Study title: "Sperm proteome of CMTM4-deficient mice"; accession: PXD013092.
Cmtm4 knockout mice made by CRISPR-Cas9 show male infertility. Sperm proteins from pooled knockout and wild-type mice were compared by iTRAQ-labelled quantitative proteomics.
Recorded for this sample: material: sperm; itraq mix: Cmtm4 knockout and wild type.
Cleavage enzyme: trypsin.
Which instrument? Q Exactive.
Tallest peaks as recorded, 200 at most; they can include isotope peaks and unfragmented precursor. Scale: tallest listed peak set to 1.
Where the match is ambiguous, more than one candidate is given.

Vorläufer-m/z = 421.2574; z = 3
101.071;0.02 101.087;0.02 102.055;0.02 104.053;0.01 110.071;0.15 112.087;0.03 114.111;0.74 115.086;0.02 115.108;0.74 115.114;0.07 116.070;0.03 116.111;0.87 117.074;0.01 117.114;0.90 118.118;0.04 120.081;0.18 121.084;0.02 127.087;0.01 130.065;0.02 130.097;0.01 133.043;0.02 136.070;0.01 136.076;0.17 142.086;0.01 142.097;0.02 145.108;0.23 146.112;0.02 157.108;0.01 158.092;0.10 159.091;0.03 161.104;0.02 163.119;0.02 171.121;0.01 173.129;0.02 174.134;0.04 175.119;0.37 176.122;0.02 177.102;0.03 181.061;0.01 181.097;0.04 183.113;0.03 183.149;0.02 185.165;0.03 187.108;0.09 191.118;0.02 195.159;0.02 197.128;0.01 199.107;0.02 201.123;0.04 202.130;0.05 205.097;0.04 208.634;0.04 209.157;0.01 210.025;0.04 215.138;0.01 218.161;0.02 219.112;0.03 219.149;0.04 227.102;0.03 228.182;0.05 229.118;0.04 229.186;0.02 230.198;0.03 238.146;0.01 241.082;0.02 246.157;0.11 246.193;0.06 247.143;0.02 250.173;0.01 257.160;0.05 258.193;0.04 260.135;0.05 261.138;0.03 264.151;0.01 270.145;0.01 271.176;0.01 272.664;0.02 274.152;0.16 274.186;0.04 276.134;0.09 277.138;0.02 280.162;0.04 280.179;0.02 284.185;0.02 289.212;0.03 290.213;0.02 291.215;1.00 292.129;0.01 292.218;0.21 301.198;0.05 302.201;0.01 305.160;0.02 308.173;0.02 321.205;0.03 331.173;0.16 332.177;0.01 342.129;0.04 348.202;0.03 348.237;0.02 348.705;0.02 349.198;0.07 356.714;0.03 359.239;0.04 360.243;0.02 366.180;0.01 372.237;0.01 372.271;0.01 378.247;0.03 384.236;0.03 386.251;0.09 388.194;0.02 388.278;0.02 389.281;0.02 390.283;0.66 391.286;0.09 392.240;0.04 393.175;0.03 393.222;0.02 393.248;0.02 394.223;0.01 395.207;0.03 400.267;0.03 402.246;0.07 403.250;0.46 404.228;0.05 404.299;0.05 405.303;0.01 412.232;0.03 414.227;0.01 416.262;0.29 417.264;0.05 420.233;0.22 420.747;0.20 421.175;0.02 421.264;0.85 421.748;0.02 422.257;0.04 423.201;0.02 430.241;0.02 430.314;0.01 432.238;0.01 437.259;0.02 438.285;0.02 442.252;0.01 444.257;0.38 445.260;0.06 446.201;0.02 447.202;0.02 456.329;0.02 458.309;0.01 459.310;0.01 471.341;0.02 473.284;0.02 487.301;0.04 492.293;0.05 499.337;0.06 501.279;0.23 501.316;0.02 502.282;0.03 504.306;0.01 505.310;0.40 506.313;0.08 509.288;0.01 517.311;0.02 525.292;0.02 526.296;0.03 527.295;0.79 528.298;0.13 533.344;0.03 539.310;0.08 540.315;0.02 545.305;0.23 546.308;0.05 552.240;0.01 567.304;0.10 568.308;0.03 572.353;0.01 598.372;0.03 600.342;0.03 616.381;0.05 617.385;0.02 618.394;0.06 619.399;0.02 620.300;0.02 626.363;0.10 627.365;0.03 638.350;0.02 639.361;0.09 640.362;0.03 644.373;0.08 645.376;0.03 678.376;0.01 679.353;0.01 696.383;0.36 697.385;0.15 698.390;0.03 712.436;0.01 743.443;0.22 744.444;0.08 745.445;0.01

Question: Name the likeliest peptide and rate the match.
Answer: [iTRAQ4plex]-EGITVIDVK[iTRAQ4plex]
Assignment confidence: 99%

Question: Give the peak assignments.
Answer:
y1: 291.215
y2: 390.283
y3: 505.310
y4: 618.394
y5 2+: 359.239
b1: 274.152
b2: 331.173
b3: 444.257
b4: 545.305
b5: 644.373
y1-NH3: 274.186
y2-H2O: 372.271
y3-H2O: 487.301
b4-H2O: 527.295
b5-H2O: 626.363
a1: 246.157
a3: 416.262
a4: 517.311
a5: 616.381
internal TV-CO: 173.129
internal TV-H2O: 183.113
internal IT-H2O: 197.128
internal TV: 201.123
internal IT: 215.138
internal ID: 229.118
imm E: 102.055
tag ion: 145.108
reporter ion: 114.111
reporter ion: 115.108
reporter ion: 115.114
reporter ion: 116.111
reporter ion: 117.114
reporter ion iso1: 118.118
tag ion iso1: 146.112
y1 iso1: 292.218
b2 iso1: 332.177
y2 iso1: 391.286
a3 iso1: 417.264
b3 iso1: 445.260
y3 iso1: 506.313
b4-H2O iso1: 528.298
b4 iso1: 546.308
a5 iso1: 617.385
y4 iso1: 619.399
b5-H2O iso1: 627.365
b5 iso1: 645.376

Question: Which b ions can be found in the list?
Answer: b1, b2, b3, b4 and b5.

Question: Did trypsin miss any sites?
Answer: The peptide contains none.